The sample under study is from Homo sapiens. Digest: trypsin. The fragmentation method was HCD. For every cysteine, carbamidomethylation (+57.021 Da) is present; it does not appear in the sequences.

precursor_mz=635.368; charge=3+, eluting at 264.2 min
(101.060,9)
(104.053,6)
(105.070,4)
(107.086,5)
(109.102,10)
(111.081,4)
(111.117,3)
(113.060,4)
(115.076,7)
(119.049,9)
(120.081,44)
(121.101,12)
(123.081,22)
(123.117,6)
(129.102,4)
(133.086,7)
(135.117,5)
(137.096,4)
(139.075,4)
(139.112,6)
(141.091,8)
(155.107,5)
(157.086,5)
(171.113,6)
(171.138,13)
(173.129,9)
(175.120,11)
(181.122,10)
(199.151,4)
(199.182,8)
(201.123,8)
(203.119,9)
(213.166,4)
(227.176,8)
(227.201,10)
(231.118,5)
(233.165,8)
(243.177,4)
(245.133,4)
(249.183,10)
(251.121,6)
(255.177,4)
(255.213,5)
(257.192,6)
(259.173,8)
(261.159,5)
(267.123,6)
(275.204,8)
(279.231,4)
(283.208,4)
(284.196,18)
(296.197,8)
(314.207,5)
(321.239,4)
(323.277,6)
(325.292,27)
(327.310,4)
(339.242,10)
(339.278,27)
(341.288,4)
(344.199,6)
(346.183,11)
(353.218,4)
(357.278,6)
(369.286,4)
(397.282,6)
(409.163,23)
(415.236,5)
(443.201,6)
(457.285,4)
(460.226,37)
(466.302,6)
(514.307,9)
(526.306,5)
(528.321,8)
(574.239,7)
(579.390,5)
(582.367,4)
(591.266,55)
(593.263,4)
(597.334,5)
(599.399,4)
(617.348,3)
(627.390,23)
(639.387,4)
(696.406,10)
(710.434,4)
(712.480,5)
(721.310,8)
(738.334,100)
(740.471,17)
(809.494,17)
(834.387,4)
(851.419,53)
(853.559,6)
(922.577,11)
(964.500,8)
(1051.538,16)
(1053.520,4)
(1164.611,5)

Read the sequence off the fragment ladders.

Precursor m/z 635.368, charge 3+, neutral mass 1903.082 Da.

For the y series, read from the C-terminus and start from water plus a proton (19.018):
y1 175.120: +156.102 = R
y3 346.183: +171.063 = a gap that fits G + N (order open)
y4 460.226: +114.043 = N
y5 591.266: +131.040 = M
y6 738.334: +147.068 = F
y7 851.419: +113.085 = L/I
y8 964.500: +113.081 = L/I
y9 1051.538: +87.038 = S
y10 1164.611: +113.073 = L/I
Delta (MH+ - last y): 739.48 = residues not identified by this step

b ions read from the N-terminal end; the starting point is a proton (1.007):
b2 171.113: +170.106 = a gap that fits A + V, or G + L/I (order open)
b3 284.196: +113.083 = L/I
b4 397.282: +113.086 = L/I
b5 528.321: +131.039 = M
b6 627.390: +99.069 = V
b7 740.471: +113.081 = L/I
b8 853.559: +113.088 = L/I

Result: {170.106}LLMVLLSLLFMN{171.063}R, incomplete where a mass is shown. Read L as L or I.

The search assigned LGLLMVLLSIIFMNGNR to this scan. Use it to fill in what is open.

170.106 = LG (calculated 170.106)
171.063 = GN (calculated 171.064)
Whole peptide: calculated 1903.079 Da, measured 1903.082.

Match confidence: 99%
Peak labels: 175.12 [y1], 346.18 [y3], 460.23 [y4], 591.27 [y5], 738.33 [y6], 851.42 [y7], 964.50 [y8], 1051.54 [y9], 1164.61 [y10], 171.11 [b2], 284.20 [b3], 397.28 [b4], 528.32 [b5], 627.39 [b6], 740.47 [b7], 853.56 [b8], 443.20 [y4-NH3], 574.24 [y5-NH3], 721.31 [y6-NH3], 834.39 [y7-NH3], 922.58 [b9-H2O], 369.29 [a4], 599.40 [a6], 712.48 [a7], 173.13 [int. LS-CO], 199.18 [int. LL-CO], 201.12 [int. LS], 203.12 [int. MV-CO], 227.18 [int. LL], 231.12 [int. MV], 233.17 [int. IF-CO], 245.13 [int. LM], 261.16 [int. IF], 296.20 [int. LLS-H2O], 314.21 [int. LLS], 344.20 [int. LMV], 415.24 [int. GLLM], 457.29 [int. LLMV], 104.05 [M immonium], 120.08 [F immonium]